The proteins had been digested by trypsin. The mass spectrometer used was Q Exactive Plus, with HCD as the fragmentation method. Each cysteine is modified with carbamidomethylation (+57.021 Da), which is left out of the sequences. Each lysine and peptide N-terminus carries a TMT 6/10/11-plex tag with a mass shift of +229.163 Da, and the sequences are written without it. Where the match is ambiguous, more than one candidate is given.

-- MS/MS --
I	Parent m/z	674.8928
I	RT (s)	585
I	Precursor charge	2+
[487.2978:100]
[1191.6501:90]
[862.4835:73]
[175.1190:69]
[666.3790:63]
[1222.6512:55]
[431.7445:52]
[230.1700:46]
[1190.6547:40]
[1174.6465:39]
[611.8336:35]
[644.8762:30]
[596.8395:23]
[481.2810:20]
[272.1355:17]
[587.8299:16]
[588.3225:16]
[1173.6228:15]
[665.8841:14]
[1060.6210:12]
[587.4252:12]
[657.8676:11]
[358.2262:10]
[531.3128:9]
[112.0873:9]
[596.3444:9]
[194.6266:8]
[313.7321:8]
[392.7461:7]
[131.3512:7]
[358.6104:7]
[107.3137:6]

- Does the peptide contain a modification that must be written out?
  The answer is no.

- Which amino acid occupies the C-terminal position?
  Arginine (R).

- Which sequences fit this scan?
  KCDVVNR, probability 90%

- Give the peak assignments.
  y4+ at 487.2978 | b3+ at 862.4835 | y1+ at 175.1190 | precursor-NH3++ at 666.3790 | whole tag at 230.1700 | b6+ at 1174.6465 | b4++ at 481.2810 | y2-NH3+ at 272.1355 | b6++ at 587.8299 | precursor-H2O++ at 665.8841 | b5+ at 1060.6210 | b1+ at 587.4252 | imm. R-NH3 at 112.0873